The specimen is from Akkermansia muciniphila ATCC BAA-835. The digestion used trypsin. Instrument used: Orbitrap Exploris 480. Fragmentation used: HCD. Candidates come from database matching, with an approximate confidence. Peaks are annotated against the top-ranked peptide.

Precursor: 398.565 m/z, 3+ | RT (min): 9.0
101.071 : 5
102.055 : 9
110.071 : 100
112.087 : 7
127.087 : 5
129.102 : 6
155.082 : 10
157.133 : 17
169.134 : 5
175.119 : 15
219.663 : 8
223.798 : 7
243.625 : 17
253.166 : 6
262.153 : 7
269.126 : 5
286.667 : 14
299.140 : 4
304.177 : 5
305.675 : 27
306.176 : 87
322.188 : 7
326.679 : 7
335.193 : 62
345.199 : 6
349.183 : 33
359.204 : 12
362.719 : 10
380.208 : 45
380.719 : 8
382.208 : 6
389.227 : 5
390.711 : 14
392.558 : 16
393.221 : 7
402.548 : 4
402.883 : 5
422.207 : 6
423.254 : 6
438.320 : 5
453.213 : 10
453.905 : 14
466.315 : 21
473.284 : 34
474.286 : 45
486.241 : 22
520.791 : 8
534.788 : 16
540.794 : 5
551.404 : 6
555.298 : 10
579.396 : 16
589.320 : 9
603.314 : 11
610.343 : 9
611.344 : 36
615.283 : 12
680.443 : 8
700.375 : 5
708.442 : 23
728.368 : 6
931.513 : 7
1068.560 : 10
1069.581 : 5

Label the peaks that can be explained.
| m/z | ion |
|---|---|
| 110.071 | H immonium |
| 349.183 | y3 |
| 708.442 | b6 |
| 486.241 | y4 |
| 466.315 | b4 |
| 243.625 | y4^2 |
| 579.396 | b5 |
| 392.558 | parent-H2O^3 |
| 175.119 | y1 |
| 615.283 | y5 |
| 102.055 | E immonium |
| 680.443 | a6 |
| 112.087 | R-NH3 immonium |
| 262.153 | y2 |
| 253.166 | b2-NH3 |
| 728.368 | y6 |
| 423.254 | b7^2 |
| 551.404 | a5 |
| 540.794 | y9^2 |
| 127.087 | b2-NH3^2 |
| 438.320 | a4 |
| 299.140 | y5-H2O^2 |

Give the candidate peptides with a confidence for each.
IRPVLEHSSR
Probability: 0.99
Not ruled out: -

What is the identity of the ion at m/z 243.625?
mz=243.625; ion=y4^2; description=the last 4 residues (HSSR), charge 2+